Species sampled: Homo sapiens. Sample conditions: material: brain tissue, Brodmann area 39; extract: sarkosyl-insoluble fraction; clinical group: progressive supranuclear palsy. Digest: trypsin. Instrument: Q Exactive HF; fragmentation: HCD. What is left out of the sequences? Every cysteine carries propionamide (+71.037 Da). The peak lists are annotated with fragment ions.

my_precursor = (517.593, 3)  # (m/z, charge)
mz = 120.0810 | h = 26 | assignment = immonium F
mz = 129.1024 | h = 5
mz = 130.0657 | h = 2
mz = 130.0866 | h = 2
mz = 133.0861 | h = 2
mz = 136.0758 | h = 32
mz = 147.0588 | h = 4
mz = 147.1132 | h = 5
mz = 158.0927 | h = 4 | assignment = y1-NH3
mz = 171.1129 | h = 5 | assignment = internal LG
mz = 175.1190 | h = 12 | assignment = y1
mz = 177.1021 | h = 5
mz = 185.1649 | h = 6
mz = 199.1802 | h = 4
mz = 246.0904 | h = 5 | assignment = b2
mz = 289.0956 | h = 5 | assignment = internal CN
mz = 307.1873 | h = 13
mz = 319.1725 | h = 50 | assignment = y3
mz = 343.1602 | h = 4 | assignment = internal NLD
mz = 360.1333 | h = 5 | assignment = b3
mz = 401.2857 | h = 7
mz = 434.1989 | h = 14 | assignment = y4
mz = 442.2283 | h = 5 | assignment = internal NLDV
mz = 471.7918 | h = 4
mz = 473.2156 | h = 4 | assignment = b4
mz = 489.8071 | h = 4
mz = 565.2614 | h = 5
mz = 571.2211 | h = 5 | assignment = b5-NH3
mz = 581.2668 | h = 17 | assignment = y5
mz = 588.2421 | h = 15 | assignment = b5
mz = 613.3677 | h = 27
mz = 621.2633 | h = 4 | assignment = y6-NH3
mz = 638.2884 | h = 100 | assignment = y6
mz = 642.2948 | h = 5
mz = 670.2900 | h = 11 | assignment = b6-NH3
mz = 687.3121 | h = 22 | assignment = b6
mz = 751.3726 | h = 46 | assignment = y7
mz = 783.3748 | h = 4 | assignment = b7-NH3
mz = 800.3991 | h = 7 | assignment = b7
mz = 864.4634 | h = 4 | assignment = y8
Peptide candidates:
  ACNLDVILGFDGSR	99%
PTMs: only the fixed ones
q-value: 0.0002
Protein match: Collagen alpha-3(VI) chain (COL6A3, P12111)
Taxon: Homo sapiens
Measured neutral mass: 1549.757 Da